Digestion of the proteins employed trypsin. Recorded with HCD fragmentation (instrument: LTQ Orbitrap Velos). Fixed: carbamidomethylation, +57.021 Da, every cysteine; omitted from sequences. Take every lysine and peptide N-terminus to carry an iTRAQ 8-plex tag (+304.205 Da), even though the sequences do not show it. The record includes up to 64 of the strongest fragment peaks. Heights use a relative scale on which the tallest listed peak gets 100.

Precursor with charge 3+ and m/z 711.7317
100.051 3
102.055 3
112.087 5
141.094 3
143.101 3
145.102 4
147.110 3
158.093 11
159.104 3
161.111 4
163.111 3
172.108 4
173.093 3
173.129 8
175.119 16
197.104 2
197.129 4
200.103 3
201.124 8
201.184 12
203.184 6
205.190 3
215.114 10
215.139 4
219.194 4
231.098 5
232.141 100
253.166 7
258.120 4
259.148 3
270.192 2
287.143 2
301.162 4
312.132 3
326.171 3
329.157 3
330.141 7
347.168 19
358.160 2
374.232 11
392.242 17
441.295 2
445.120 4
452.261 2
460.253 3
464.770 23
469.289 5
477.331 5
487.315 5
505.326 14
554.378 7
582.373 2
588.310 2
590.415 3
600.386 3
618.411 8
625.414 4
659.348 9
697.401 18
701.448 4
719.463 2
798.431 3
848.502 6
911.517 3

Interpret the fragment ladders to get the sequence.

The neutral mass is 2132.173 Da for the 3+ precursor at m/z 711.7317.

Beginning at water plus a proton (19.018), read the y ions from the C-terminus:
y1 175.119: +156.101 = R
y2 232.141: +57.022 = G
y3 347.168: +115.027 = perhaps D
y4 460.253: +113.085 = L/I
y5 588.310: +128.057 = Q
y6 659.348: +71.038 = A
Intact peptide (MH+) less the final y ion: 1473.83 = a gap, not read here

The b series is read from the N-terminus and starts from a proton (1.007):
b1 392.242: +391.235 = S with the terminal +304.21
b2 505.326: +113.084 = L/I
b3 618.411: +113.085 = L/I
b4 719.463: +101.052 = T
b5 848.502: +129.039 = E

Across the two ladders, b 848.502 to the complement of y 659.348: 626.34 = a gap, not read here

Partial sequence: SLLTE[gap 626.34]AQL[gap 115.027]GR. L = Leu or Ile.

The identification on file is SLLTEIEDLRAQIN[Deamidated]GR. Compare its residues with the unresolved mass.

626.34 Da is IEDLR, whose residues add up to 626.339.
115.027 Da is N[Deamidated], whose residues add up to 115.027.
The peptide's calculated mass is 2132.174 Da.

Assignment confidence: firm
Peak identities: 175.12 is y1; 232.14 is y2; 347.17 is y3; 460.25 is y4; 588.31 is y5; 659.35 is y6; 464.77 is y8++; 392.24 is b1; 505.33 is b2; 618.41 is b3; 719.46 is b4; 848.50 is b5; 158.09 is y1-NH3; 215.11 is y2-NH3; 329.16 is y3-H2O; 330.14 is y3-NH3; 487.32 is b2-H2O; 701.45 is b4-H2O; 477.33 is a2; 590.42 is a3; 172.11 is internal-AQ-CO; 197.13 is internal-LT-H2O; 200.10 is internal-AQ; 215.14 is internal-LT; 231.10 is internal-TE; 270.19 is internal-LR; 358.16 is internal-IED; 469.29 is internal-LRAQ; 102.06 is imm(E); 112.09 is imm(R-NH3)